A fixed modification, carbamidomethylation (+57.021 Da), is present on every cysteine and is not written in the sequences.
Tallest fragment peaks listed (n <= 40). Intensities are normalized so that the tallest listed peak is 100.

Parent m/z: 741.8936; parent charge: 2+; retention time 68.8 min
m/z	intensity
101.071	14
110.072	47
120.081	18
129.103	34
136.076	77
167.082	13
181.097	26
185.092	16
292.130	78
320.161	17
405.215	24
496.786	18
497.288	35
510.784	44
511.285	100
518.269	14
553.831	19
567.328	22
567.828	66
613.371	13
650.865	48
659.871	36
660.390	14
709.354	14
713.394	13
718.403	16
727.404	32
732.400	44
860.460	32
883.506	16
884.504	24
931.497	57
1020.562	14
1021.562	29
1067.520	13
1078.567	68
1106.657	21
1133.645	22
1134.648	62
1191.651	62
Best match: YQLFAQTLQQSR
Conf.: high
PTMs: none; Molecular formula: C66H103N19O20; Mass error: +6.7 ppm; Intensity explained: 37%; Neutral mass: 1481.773 Da; Order not fixed by the main ion series: Y1-Q2, T7-L8, Q9-R12
Assigned peaks:
101.071	14	Imm-Q
110.072	47	n/a
120.081	18	Imm-F
129.103	34	n/a
136.076	77	Imm-Y
167.082	13	n/a
181.097	26	n/a
185.092	16	n/a
292.130	78	b2
320.161	17	n/a
405.215	24	b3
496.786	18	n/a
497.288	35	n/a
510.784	44	n/a
511.285	100	n/a
518.269	14	y4
553.831	19	n/a
567.328	22	n/a
567.828	66	n/a
613.371	13	n/a
650.865	48	n/a
659.871	36	n/a
660.390	14	n/a
709.354	14	n/a
713.394	13	n/a
718.403	16	n/a
727.404	32	n/a
732.400	44	y6
860.460	32	y7
883.506	16	n/a
884.504	24	n/a
931.497	57	y8
1020.562	14	n/a
1021.562	29	n/a
1067.520	13	n/a
1078.567	68	y9
1106.657	21	n/a
1133.645	22	n/a
1134.648	62	n/a
1191.651	62	y10

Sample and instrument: Sample conditions: material: tempeh; extract: SDS lysate, S-Trap tryptic peptides. The enzyme used for digestion was trypsin. Acquisition details: instrument Orbitrap Exploris 480, fragmentation HCD.